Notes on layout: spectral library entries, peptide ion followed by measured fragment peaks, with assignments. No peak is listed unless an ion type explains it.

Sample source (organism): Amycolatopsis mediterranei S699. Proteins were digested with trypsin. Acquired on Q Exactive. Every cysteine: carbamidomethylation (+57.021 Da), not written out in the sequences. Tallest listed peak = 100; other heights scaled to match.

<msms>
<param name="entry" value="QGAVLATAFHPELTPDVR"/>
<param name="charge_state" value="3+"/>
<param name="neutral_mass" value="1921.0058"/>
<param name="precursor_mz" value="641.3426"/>
<mz_array>168.076 175.119 185.165 186.087 213.159 227.103 239.114 240.097 257.123 274.187 285.133 338.181 339.166 452.253 457.219 463.748 486.267 489.757 523.277 532.278 587.308 635.338 635.674 653.309 691.852 694.386 695.380 700.393 718.364 727.372 783.916 815.913 829.432 841.458 842.442 926.493 978.502 1063.559</mz_array>
<intensity_array>5.5 12.2 7.3 11.1 6.1 3.0 7.3 6.7 19.1 100.0 3.1 8.4 24.0 3.1 2.7 7.2 6.1 3.3 2.4 8.6 5.2 7.5 11.8 3.1 7.4 8.0 2.7 9.4 2.8 17.7 15.6 2.9 9.0 12.5 2.4 82.5 7.6 13.4</intensity_array>
<annotation>"b2-H2O" "y1" "int(VL-CO)" "b2" "int(VL)" "int(PE)" "b3-H2O" "b3-NH3" "b3" "y2" "int(FH)" "b4-H2O" "b4-NH3" "b5-NH3" "int(TAFH)" "y8^2+" "y4" "b10-H2O^2+" "b6-NH3" "y9^2+" "y5" "precursor-H2O^3+" "precursor-NH3^3+" "int(PELTPD)" "y12^2+" "b8-H2O" "b8-NH3" "y6" "y13-H2O^2+" "y13^2+" "y14^2+" "b16-H2O^2+" "y7" "b9-H2O" "b9-NH3" "y8" "b10-H2O" "y9"</annotation>
</msms>
Estimated confidence: firm, 99%